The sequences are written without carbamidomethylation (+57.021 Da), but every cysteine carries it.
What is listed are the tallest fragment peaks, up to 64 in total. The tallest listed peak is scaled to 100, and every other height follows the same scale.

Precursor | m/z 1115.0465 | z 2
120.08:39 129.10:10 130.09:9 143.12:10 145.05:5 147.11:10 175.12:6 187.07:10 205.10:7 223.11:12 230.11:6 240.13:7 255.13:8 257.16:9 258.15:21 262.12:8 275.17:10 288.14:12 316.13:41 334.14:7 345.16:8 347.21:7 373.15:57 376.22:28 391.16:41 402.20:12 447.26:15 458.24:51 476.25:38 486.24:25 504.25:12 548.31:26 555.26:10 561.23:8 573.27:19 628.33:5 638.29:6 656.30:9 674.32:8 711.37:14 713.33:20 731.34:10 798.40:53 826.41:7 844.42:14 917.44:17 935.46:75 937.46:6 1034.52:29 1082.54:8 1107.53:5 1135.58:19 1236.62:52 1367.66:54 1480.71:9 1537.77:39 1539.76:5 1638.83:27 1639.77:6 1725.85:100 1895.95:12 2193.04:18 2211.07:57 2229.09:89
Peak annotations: 147.11 is y1, 275.17 is y2, 376.22 is y3, 447.26 is y4, 548.31 is y5, 711.37 is y6, 798.40 is y7, 935.46 is y8, 1034.52 is y9, 1135.58 is y10, 1236.62 is y11, 1367.66 is y12, 1537.77 is y14, 1638.83 is y15, 1725.85 is y16, 1895.95 is y18, 187.07 is b2, 334.14 is b3, 391.16 is b4, 504.25 is b5, 129.10 is y1-H2O, 130.09 is y1-NH3, 257.16 is y2-H2O, 258.15 is y2-NH3, 917.44 is y8-H2O, 316.13 is b3-H2O, 373.15 is b4-H2O, 486.24 is b5-H2O, 573.27 is b6-H2O, 674.32 is b7-H2O, 731.34 is b8-H2O, 844.42 is b9-H2O, 476.25 is a5, 2229.09 is precursor, 205.10 is GF internal, 230.11 is TQ internal, 262.12 is GFG internal, 120.08 is F immonium
Best match: EGFGISTGLMTTVHSYTATQK (almost certain)
Modified residues: none | Chemical formula: C97H153N25O33S | Calculated monoisotopic mass: 2228.0783 Da | Intensity explained: 77% | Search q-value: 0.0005 | Precursor neutral mass: 2228.078 Da

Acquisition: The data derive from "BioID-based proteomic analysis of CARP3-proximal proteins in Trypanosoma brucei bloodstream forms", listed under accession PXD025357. The sample was sourced from Trypanosoma brucei. Recorded for this sample: material: cells; time: bloodstream form. Digestion of the proteins employed trypsin. Instrument: Q Exactive. The software merged each recognised isotope cluster into one peak at charge 1.